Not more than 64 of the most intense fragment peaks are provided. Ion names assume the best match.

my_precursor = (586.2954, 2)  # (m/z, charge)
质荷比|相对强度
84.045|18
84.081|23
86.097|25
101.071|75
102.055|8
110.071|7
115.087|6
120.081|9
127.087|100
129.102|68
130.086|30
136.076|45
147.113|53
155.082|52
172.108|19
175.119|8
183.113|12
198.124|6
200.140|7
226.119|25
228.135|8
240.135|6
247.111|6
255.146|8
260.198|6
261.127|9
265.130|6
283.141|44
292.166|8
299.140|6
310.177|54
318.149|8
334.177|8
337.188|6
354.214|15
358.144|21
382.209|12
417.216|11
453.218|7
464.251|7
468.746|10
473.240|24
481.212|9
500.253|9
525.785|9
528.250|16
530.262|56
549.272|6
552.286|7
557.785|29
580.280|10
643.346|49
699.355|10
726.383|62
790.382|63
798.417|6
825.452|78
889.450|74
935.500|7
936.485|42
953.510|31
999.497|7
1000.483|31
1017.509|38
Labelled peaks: 84.05 (immonium Q-NH3) | 84.08 (immonium K-NH3) | 86.10 (immonium L/I) | 101.07 (immonium Q) | 127.09 (a_2) | 129.10 (y_1-H2O) | 130.09 (y_1-NH3) | 136.08 (immonium Y) | 147.11 (y_1) | 155.08 (b_2) | 198.12 (PQ-CO internal) | 200.14 (QV-CO internal) | 226.12 (PQ internal) | 228.14 (QV internal) | 247.11 (VM[Oxidation] internal) | 255.15 (a_3) | 261.13 (M[Oxidation]L internal) | 265.13 (b_3-H2O) | 283.14 (b_3) | 292.17 (y_2-H2O) | 310.18 (y_2) | 318.15 (M[Oxidation]LG internal) | 334.18 (LGY internal) | 354.21 (a_4) | 382.21 (b_4) | 417.22 (VM[Oxidation]LG internal) | 473.24 (y_3) | 481.21 (M[Oxidation]LGY internal) | 525.79 (y_9-CH4SO(2+)) | 530.26 (y_4) | 549.27 (y_9-NH3(2+)) | 557.79 (y_9(2+)) | 643.35 (y_5) | 699.36 (b_7) | 726.38 (y_6-CH4SO) | 790.38 (y_6) | 798.42 (b_8-CH4SO) | 825.45 (y_7-CH4SO) | 889.45 (y_7) | 953.51 (y_8-CH4SO) | 1000.48 (y_8-NH3) | 1017.51 (y_8)
Possible sequences:
1. GPQVM[Oxidation]LGYYK [99%]
Formula: C54H82N12O15S | Explained intensity: 85% | Bond coverage: 9 of 9

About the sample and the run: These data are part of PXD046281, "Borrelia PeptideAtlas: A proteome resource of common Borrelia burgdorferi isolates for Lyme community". Organism(s): Borreliella burgdorferi. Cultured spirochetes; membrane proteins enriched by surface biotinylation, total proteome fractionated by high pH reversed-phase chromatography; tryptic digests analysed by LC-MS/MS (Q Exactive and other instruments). Conditions of this sample: run type: fraction series; strain: B31-5A4; extract: total proteome, high pH reversed-phase fractionation; fraction: fraction 11.